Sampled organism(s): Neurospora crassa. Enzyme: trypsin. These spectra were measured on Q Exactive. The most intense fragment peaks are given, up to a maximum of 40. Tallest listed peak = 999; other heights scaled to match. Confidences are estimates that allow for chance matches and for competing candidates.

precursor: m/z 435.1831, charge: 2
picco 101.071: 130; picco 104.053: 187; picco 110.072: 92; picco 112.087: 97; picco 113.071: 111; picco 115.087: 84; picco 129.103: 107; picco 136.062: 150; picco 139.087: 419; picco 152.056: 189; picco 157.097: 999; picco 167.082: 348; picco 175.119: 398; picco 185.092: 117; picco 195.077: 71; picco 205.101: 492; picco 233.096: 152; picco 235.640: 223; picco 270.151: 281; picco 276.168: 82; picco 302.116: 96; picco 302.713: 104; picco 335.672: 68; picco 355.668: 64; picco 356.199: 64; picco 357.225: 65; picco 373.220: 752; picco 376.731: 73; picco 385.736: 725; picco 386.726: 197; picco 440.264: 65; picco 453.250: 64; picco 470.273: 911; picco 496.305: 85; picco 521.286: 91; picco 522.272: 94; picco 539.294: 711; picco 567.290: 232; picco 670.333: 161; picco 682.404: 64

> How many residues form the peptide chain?
Peptide length = 7 residues.

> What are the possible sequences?
TMS[+79.9663]PPTR
Confidence: very high

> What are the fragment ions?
{"104.053": "immonium M", "112.087": "immonium R-NH3", "175.119": "y1", "205.101": "a2", "233.096": "b2", "235.640": "y4++", "270.151": "y5-H3PO4++", "276.168": "y2", "302.116": "b3-H3PO4", "335.672": "y6-H3PO4++", "373.220": "y3", "453.250": "y4-NH3", "470.273": "y4", "539.294": "y5-H3PO4", "670.333": "y6-H3PO4"}

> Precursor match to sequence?
We calculate m/z 435.1830, so the error is +0.3 ppm.

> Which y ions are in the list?
y1, y2, y3 and y4.

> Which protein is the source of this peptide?
Uncharacterized protein (NCU06515, Q7S878), residues 11 to 17.